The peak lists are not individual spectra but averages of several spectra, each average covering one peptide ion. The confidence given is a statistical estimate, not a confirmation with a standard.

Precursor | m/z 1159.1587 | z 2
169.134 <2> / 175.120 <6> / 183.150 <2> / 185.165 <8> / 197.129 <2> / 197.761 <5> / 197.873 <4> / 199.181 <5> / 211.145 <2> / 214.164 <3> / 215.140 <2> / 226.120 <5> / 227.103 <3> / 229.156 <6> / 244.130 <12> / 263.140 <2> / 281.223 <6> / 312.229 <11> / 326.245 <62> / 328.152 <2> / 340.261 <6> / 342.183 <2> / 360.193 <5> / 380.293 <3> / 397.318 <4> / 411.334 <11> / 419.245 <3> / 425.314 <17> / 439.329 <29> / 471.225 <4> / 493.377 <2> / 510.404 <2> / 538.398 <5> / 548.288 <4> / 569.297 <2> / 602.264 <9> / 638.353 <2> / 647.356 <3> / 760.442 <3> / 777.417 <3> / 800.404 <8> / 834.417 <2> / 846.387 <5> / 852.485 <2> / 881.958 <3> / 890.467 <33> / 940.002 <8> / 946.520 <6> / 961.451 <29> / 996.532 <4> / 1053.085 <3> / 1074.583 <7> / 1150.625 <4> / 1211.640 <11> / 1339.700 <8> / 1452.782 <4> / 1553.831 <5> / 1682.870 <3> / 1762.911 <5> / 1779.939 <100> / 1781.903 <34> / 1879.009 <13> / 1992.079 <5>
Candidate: VLIIVPETLQHQWLVEMLR (very high, 99%)
Elemental formula: C108H177N27O27S
Bonds covered: 16 of 18
Stretches of unproven order: V1-L2, M17-L18
What each peak is: y1+ at 175.120 | y3+ at 419.245 | y4+ at 548.288 | y5+ at 647.356 | y6+ at 760.442 | y7+ at 946.520 | y8+ at 1074.583 | y9+ at 1211.640 | y10+ at 1339.700 | y11+ at 1452.782 | y12+ at 1553.831 | y12++ at 777.417 | y13+ at 1682.870 | y14+ at 1779.939 | y14++ at 890.467 | y15+ at 1879.009 | y15++ at 940.002 | y16+ at 1992.079 | y17++ at 1053.085 | b3+ at 326.245 | b4+ at 439.329 | b5+ at 538.398 | y14-NH3+ at 1762.911 | y14-NH3++ at 881.958 | a2+ at 185.165 | a4+ at 411.334 | a5+ at 510.404 | internal-VP-CO at 169.134 | internal-VP at 197.129 | internal-TL at 215.140 | internal-PE at 227.103 | internal-PET at 328.152 | internal-LII at 340.261 | internal-PETLQ at 569.297

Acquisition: Source species: Escherichia coli. How were the ions fragmented? By HCD.